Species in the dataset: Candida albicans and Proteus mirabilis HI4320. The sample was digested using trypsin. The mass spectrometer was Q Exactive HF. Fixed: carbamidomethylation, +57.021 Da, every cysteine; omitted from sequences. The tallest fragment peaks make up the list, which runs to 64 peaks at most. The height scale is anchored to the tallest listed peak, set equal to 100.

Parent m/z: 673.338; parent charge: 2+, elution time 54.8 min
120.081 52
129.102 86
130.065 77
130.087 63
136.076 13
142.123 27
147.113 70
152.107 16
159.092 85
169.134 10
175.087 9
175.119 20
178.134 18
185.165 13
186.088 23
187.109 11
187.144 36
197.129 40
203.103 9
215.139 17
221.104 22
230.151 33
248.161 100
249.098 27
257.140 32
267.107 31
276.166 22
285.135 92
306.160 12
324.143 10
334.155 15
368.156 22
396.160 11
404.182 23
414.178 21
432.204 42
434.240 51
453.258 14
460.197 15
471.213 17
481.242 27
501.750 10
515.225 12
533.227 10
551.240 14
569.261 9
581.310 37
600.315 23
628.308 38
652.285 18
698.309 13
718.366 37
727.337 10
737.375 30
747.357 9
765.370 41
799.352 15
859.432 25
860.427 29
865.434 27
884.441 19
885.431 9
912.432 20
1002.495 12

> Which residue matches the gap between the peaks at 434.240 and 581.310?
The peaks are 147.070 apart, matching phenylalanine (F) with residue mass 147.068.

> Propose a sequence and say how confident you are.
LTEHFHFWTK [99%]

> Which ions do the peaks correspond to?
y1	147.113
y2	248.161
y3	434.240
y4	581.310
y5	718.366
y6	865.434
y7	1002.495
y7^2	501.750
b2	215.139
b4	481.242
b5	628.308
b6	765.370
b7	912.432
y1-18	129.102
y1-17	130.087
y2-18	230.151
b2-18	197.129
b6-18	747.357
a2	187.144
a5	600.315
a6	737.375
a7	884.441
EH-18 internal	249.098
HF-28 internal	257.140
EH internal	267.107
HF internal	285.135
FW-28 internal	306.160
FW internal	334.155
TEH internal	368.156
EHF internal	414.178
FHF internal	432.204
HFW internal	471.213
TEHF internal	515.225
EHFH internal	551.240
HFHF internal	569.261
immonium F	120.081
immonium W	159.092

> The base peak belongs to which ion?
m/z 248.161 = y2; the last 2 residues (TK), charge 1+.

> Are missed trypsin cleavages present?
Zero.